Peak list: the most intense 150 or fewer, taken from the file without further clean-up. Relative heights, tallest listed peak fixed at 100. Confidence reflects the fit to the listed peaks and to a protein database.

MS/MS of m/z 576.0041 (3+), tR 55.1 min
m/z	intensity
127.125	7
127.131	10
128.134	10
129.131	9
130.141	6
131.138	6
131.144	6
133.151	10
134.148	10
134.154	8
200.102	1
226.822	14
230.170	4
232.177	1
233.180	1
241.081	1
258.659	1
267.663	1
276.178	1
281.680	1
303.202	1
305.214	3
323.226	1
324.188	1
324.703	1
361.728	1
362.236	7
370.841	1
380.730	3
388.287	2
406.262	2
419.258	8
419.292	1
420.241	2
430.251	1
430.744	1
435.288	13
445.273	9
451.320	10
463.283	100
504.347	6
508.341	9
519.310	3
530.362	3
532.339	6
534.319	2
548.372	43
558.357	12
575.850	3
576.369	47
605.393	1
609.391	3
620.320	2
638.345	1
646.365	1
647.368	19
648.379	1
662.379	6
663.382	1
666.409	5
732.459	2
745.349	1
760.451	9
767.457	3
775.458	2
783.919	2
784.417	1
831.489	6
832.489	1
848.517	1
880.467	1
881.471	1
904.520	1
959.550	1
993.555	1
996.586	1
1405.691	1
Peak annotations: 451.32 is y1, 508.34 is y2, 609.39 is y3, 666.41 is y4, 767.46 is y5, 420.24 is b1, 519.31 is b2, 647.37 is b4, 760.45 is b5, 831.49 is b6, 959.55 is b7, 324.70 is y4-H2O++, 732.46 is a5, 305.21 is tag ion, 127.13 is reporter, 127.13 is reporter, 128.13 is reporter, 129.13 is reporter, 130.14 is reporter, 131.14 is reporter, 131.14 is reporter, 133.15 is reporter, 134.15 is reporter, 134.15 is reporter, 832.49 is b6 isotope
Best candidate: (+304.21)-DVAGLAQTGTGK(+304.21)
Conf.: 99%
PTMs: a TMTpro tag on the N-terminus and a TMTpro tag on K12
Monoisotopic mass: 1724.9918 Da
Mass error: -0.8 ppm
Matched intensity: 33%
Cleavages seen: 10 of 11
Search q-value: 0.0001
From protein: ATP-dependent RNA helicase (rhlB, Q6MHS8)
Position in protein: 40-51
Taxon: Bdellovibrio bacteriovorus
Order not fixed by the main ion series: A3-G4

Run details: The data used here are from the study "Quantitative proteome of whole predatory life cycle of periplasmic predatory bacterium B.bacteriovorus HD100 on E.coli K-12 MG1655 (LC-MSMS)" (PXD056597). Organism: Bdellovibrio bacteriovorus HD100. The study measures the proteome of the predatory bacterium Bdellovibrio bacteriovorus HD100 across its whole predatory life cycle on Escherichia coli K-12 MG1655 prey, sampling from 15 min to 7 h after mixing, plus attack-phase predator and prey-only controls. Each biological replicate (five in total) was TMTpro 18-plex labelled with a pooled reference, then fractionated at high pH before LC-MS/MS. The sample: strain: HD100 and K-12 MG1655; material: cell pellet; genotype: wild type; medium: Ca/HEPES buffer. The enzyme used for digestion was trypsin. Instrument: Orbitrap Fusion Lumos.